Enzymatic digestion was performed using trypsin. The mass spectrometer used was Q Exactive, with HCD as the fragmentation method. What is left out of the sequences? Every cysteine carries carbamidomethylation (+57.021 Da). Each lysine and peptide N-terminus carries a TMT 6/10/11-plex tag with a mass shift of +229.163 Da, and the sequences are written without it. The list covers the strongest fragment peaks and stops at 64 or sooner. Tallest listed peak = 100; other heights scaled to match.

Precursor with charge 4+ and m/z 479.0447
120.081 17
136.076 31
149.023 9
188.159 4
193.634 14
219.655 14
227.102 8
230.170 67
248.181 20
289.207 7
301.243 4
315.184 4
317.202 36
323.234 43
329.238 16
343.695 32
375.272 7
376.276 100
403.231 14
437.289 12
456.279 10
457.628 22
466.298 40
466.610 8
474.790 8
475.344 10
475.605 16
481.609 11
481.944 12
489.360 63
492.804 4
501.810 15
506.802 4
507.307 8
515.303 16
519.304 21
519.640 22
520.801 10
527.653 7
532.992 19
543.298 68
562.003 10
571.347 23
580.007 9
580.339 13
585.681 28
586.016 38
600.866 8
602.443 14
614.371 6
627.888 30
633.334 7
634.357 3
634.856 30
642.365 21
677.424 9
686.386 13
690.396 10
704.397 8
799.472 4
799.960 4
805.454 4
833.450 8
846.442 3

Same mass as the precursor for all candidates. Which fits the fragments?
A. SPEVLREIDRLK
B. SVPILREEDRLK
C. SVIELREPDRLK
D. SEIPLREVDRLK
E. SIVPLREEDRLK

(A)
b and y ions matched in the spectrum: 14 for A, 7 for B, 7 for C, 7 for D and 7 for E.

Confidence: 0.99
Interpreted peaks:
- 227.102: PE internal
- 230.170: cleaved tag
- 289.207: a1+
- 317.202: b1+
- 323.234: y3++
- 376.276: y1+
- 437.289: y5++
- 456.279: b6++
- 457.628: y9+++
- 474.790: precursor-NH3++++
- 475.605: b10+++
- 489.360: y2+
- 492.804: y6-H2O++
- 501.810: y6++
- 515.303: a3+
- 520.801: b7++
- 532.992: y11+++
- 543.298: b3+
- 571.347: y7-NH3++
- 614.371: a4+
- 627.888: y8-NH3++
- 634.856: b9++
- 642.365: b4+
- 677.424: y9-NH3++
- 704.397: b10-NH3++